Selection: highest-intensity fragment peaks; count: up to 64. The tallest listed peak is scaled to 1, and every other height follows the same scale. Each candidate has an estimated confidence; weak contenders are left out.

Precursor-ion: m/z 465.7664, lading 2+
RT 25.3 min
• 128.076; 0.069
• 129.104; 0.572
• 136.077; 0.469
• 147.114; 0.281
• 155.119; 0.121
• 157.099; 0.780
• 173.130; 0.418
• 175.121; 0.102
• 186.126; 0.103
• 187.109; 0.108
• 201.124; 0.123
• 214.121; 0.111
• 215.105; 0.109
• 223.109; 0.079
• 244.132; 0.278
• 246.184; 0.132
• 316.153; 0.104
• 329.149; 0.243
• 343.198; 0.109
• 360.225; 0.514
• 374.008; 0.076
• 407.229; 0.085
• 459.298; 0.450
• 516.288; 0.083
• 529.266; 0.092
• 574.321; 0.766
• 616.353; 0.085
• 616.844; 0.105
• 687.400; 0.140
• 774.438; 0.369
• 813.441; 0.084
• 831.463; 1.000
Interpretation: VGSLDVNVK
Reliability: secure
PTMs: none
Elemental formula: C40H71N11O14
Monoisotopic mass: 929.5182 Da
Precursor mass error: +0.1 ppm
Explained intensity: 84%
Bonds covered: 8 of 8
Source protein: AHNAK nucleoprotein (Ahnak, E9Q616)
Location: 255-263
Neutral mass: 929.518 Da
Stretches of unproven order: none
Assigned peaks:
• 128.076; 0.069 (?)
• 129.104; 0.572 (a2)
• 136.077; 0.469 (?)
• 147.114; 0.281 (y1)
• 155.119; 0.121 (?)
• 157.099; 0.780 (b2)
• 173.130; 0.418 (int. SL-CO)
• 175.121; 0.102 (?)
• 186.126; 0.103 (int. VN-CO)
• 187.109; 0.108 (int. DV-CO)
• 201.124; 0.123 (int. SL)
• 214.121; 0.111 (int. VN)
• 215.105; 0.109 (int. DV)
• 223.109; 0.079 (?)
• 244.132; 0.278 (b3)
• 246.184; 0.132 (y2)
• 316.153; 0.104 (int. SLD)
• 329.149; 0.243 (int. DVN)
• 343.198; 0.109 (y3-NH3)
• 360.225; 0.514 (y3)
• 374.008; 0.076 (?)
• 407.229; 0.085 (y8-H2O++)
• 459.298; 0.450 (y4)
• 516.288; 0.083 (?)
• 529.266; 0.092 (?)
• 574.321; 0.766 (y5)
• 616.353; 0.085 (?)
• 616.844; 0.105 (?)
• 687.400; 0.140 (y6)
• 774.438; 0.369 (y7)
• 813.441; 0.084 (y8-H2O)
• 831.463; 1.000 (y8)

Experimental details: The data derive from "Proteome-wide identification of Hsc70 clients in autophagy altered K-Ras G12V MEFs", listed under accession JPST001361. organism=Mus musculus. Conditions of this sample: strain: mouse embryonic fibroblasts, K-Ras G12V; material: cells; extract: Hsc70 co-immunoprecipitation. Digest: trypsin. Instrument: Q Exactive.